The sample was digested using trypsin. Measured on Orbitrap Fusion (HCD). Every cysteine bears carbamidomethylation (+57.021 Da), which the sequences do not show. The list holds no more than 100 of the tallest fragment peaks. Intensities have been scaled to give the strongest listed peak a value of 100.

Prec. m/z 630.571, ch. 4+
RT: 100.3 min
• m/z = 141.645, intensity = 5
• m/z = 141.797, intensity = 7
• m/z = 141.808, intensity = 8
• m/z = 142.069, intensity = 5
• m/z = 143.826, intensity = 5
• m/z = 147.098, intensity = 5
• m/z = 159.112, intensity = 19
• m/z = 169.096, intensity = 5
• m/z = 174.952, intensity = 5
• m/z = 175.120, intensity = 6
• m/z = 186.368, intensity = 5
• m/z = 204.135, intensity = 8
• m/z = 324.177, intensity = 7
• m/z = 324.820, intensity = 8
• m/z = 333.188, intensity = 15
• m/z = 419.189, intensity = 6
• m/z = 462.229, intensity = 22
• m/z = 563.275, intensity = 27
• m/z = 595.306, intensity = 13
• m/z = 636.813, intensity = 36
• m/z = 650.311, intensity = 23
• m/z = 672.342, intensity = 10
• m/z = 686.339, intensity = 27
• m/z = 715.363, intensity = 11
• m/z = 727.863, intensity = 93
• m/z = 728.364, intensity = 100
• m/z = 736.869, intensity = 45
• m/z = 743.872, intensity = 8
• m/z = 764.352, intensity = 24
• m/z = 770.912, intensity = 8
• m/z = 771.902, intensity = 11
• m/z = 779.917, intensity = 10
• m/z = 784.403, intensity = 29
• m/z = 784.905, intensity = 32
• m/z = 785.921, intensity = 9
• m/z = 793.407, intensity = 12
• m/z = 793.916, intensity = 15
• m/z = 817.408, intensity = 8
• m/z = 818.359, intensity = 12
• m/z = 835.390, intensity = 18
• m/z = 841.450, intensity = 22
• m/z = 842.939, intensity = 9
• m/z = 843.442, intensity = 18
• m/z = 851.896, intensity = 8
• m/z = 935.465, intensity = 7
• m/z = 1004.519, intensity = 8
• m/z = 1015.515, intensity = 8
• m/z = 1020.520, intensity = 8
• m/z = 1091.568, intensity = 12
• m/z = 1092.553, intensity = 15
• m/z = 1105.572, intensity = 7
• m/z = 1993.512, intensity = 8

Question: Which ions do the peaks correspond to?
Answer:
- y1, 175.120
- y3, 333.188
- y4, 462.229
- y5, 563.275
- b10²⁺, 636.813
- y6, 650.311
- b11²⁺, 686.339
- b12-H2O²⁺, 727.863
- b12-NH3²⁺, 728.364
- b12²⁺, 736.869
- y7, 764.352
- b13-H2O²⁺, 784.403
- b13-NH3²⁺, 784.905
- b13²⁺, 793.407
- y8-NH3, 818.359
- y8, 835.390
- b14²⁺, 842.939
- b16²⁺, 935.465
- b8, 1020.520

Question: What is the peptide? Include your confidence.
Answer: VRYTQVWSHDVTIVANSTEASR
Probability: 99%
Not ruled out: n/a

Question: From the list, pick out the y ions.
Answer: y1, y3, y4, y5, y6, y7 and y8.

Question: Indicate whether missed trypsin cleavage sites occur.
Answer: 1 (after R2).

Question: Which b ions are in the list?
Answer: b8, b10, b11, b12, b13, b14 and b16.